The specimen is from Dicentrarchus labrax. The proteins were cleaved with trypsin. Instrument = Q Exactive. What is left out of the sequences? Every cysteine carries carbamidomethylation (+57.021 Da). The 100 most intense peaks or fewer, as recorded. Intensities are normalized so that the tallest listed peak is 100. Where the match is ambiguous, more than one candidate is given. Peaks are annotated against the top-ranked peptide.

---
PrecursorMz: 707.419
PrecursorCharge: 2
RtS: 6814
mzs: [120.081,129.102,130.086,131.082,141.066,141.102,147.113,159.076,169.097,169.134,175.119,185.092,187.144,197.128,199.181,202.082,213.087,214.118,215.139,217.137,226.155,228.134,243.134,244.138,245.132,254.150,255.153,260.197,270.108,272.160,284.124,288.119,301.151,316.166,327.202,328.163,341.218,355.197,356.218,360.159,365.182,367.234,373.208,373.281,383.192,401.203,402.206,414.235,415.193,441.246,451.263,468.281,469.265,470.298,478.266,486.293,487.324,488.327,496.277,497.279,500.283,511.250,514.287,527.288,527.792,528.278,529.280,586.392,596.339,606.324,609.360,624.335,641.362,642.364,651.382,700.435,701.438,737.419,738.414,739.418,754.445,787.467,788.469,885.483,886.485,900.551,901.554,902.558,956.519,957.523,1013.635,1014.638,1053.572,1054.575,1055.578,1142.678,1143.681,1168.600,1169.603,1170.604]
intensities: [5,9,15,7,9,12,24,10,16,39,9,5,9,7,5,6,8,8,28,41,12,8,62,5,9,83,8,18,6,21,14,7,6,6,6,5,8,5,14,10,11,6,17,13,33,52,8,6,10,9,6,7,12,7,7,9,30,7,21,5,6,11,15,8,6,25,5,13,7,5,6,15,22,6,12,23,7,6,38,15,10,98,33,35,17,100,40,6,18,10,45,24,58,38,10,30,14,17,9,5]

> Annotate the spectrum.
| m/z | ion |
|---|---|
| 147.11 | y1 +K |
| 260.20 | y2 +I |
| 373.28 | y3 +L |
| 487.32 | y4 +N |
| 586.39 | y5 +V |
| 700.44 | y6 +N |
| 787.47 | y7 +S |
| 900.55 | y8 +L |
| 1013.64 | y9 +I |
| 1142.68 | y10 +E |
| 159.08 | b2 +GT |
| 272.16 | b3 +I |
| 401.20 | b4 +E |
| 514.29 | b5 +I |
| 129.10 | y1-H2O |
| 130.09 | y1-NH3 |
| 470.30 | y4-NH3 |
| 141.07 | b2-H2O |
| 254.15 | b3-H2O |
| 383.19 | b4-H2O |
| 496.28 | b5-H2O |
| 609.36 | b6-H2O |
| 131.08 | a2 |
| 373.21 | a4 |
| 486.29 | a5 |
| 187.14 | int(TI-CO) |
| 197.13 | int(TI-H2O) |
| 202.08 | int(SN) |
| 214.12 | int(NV) |
| 215.14 | int(TI) |
| 228.13 | int(NL) |
| 243.13 | int(IE) |
| 301.15 | int(SNV) |
| 327.20 | int(VNL) |
| 328.16 | int(NVN) |
| 341.22 | int(NLI) |
| 356.22 | int(IEI) |
| 414.24 | int(LSNV) |
| 415.19 | int(SNVN) |
| 441.25 | int(NVNL) |
| 244.14 | int(IE) isotope |
| 255.15 | b3-H2O isotope |
| 402.21 | b4 isotope |
| 488.33 | y4 isotope |
| 497.28 | b5-H2O isotope |
| 701.44 | y6 isotope |
| 788.47 | y7 isotope |
| 901.55 | y8 isotope |
| 902.56 | y8 2nd isotope |
| 1014.64 | y9 isotope |
| 1143.68 | y10 isotope |

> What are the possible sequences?
GTIEILSNVNLIK
Reliability: 99%
Looks chimeric with: IMDPAFSSLYLR [z=2] - y1 175.12, b2 245.13, b3 360.16, y3 451.26, y5 651.38, y6 738.41, y7 885.48, y8 956.52, y9 1053.57, y10 1168.60